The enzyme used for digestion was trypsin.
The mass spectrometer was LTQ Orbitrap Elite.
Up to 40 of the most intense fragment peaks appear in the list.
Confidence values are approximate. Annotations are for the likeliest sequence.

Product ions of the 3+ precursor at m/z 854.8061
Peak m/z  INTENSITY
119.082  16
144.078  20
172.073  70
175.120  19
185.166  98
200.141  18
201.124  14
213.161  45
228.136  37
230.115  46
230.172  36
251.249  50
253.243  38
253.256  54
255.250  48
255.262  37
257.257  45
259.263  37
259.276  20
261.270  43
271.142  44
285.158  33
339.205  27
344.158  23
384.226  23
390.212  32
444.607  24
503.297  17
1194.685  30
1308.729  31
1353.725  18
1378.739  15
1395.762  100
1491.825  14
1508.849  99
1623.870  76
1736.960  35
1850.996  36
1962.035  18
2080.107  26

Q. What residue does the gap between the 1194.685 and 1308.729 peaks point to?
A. The peaks are 114.044 apart, matching asparagine (N) with residue mass 114.043.

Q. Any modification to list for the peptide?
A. Yes. Modification list: a TMT 6/10/11-plex tag on K16.

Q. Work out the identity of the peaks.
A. NG-CO internal (144.08), NG internal (172.07), y1 (175.12), a2 (185.17), LN-CO internal (200.14), VT internal (201.12), b2 (213.16), LN internal (228.14), TQ internal (230.12), cleaved tag (230.17), NGV internal (271.14), LNG internal (285.16), TQN internal (344.16), b4 (384.23), y4 (390.21), y5 (503.30), y9 (1194.69), y10 (1308.73), y11-NH3 (1378.74), y11 (1395.76), y12-NH3 (1491.83), y12 (1508.85), y13 (1623.87), y14 (1736.96), y15 (1851.00), y16-NH3 (1962.04), y17 (2080.11)

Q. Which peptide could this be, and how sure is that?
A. VLNGVTQNLDISNGNK[TMT6plex]YIGGTR
Confidence: near certain

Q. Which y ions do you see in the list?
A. y1, y4, y5, y9, y10, y11, y12, y13, y14, y15 and y17.

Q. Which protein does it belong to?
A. Hemicentin (MGAL_10B047027, A0A8B6FU41), residues 1279 to 1300.

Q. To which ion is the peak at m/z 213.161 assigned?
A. m/z 213.161 = b2; the first 2 residues (VL), charge 1+.

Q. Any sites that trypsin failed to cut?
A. 1, C-terminal to K16.